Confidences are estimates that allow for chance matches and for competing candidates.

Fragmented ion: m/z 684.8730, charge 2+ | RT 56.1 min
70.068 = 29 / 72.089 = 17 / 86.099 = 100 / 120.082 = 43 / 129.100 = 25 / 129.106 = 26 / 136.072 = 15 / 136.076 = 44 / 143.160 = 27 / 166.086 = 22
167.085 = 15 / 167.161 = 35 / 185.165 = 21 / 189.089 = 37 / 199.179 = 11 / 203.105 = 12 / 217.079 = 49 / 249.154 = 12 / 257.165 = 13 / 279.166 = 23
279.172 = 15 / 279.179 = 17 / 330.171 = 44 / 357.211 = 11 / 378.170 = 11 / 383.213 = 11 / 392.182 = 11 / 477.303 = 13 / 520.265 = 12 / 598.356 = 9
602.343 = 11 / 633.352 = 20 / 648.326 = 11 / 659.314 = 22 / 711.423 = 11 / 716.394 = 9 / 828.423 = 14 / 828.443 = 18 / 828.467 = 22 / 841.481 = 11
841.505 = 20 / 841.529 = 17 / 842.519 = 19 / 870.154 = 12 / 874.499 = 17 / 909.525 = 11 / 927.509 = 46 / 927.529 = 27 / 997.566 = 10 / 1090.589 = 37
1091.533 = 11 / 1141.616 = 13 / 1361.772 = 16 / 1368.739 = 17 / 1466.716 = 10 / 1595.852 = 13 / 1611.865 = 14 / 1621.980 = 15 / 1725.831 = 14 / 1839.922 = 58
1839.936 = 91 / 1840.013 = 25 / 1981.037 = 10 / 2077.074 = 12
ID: SEILQKEVYLF
Confidence: firm, 99%
Mods: none
Formula: C65H101N13O19
Calculated monoisotopic mass: 1367.7337 Da
Error: -1.6 ppm
Explained intensity: 36%
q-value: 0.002
From protein: Vacuolar protein sorting-associated protein 45 (VPS45, Q9NRW7)
Species: Homo sapiens
Precursor neutral mass: 1367.731 Da
Stretches of unproven order: S1-E2, L4-E7
Assignments: 86.099 -> immonium L/I, 120.082 -> immonium F, 136.076 -> immonium Y, 166.086 -> y1, 189.089 -> a2, 217.079 -> b2, 279.172 -> y2, 330.171 -> b3, 357.211 -> internal KEV, 392.182 -> internal EVY, 602.343 -> b10++, 828.443 -> b7, 927.509 -> b8, 1090.589 -> b9, 1368.739 -> prec

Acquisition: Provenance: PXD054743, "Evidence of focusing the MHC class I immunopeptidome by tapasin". The sample was prepared from Homo sapiens. There was no protease digestion in this experiment. Acquisition instrument: TripleTOF 5600.